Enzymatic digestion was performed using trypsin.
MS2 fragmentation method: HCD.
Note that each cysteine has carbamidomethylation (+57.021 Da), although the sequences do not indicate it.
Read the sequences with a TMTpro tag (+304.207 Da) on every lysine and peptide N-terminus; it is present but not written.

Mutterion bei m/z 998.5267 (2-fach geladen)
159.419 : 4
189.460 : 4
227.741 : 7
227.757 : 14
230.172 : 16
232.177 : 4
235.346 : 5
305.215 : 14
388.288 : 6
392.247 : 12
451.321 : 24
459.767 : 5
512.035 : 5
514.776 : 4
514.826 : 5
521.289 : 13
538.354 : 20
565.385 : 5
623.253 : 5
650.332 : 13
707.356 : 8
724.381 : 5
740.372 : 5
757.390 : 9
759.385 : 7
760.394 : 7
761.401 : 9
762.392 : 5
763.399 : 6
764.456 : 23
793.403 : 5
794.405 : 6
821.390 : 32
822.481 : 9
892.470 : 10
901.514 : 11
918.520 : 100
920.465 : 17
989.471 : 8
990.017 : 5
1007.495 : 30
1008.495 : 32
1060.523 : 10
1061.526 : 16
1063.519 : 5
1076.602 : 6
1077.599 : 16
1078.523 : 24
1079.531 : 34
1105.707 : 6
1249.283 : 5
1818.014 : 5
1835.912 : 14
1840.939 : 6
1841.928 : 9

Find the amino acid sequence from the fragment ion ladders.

For precursor m/z 998.5267 and charge 2+: neutral mass 1995.039 Da.

y series, C-terminal residue first, counted from water plus a proton (19.018):
y1 451.321: +432.303 = K(+304.21)
y2 538.354: +87.033 = S
y4 764.456: +226.102 = a gap consistent with E + P
y6 918.520: +154.064 = a gap consistent with G + P
y8 1076.602: +158.082 = a gap consistent with A + S, or G + T
Subtract the last y ion from the whole peptide (MH+): 919.44 = a gap (residues unknown)

b series read N-terminus first; origin at a proton (1.007):
b1 392.247: +391.240 = S with the terminal +304.21
b2 521.289: +129.042 = E
b3 650.332: +129.043 = E
b4 707.356: +57.024 = G
b5 821.390: +114.034 = N
b6 920.465: +99.075 = V
b7 1007.495: +87.030 = S
b8 1078.523: +71.028 = A

Together the steps give SEEGNVSA[154.064][226.102]SK, with each open stretch written as its mass.

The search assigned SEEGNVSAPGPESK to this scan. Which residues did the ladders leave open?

- PG: calculated 154.074, observed 154.064
- PE: calculated 226.095, observed 226.102
The whole peptide comes to 1995.041 Da, against 1995.039 measured.

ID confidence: 0.99
Ions assigned: 305.215 is intact tag | 392.247 is b1 | 451.321 is y1 | 521.289 is b2 | 538.354 is y2 | 650.332 is b3 | 707.356 is b4 | 764.456 is y4 | 793.403 is a5 | 794.405 is y13-NH3++ | 821.390 is b5 | 892.470 is a6 | 918.520 is y6 | 920.465 is b6 | 989.471 is b7-H2O | 990.017 is precursor-NH3++ | 1007.495 is b7 | 1008.495 is b7 isotope | 1060.523 is b8-H2O | 1076.602 is y8 | 1078.523 is b8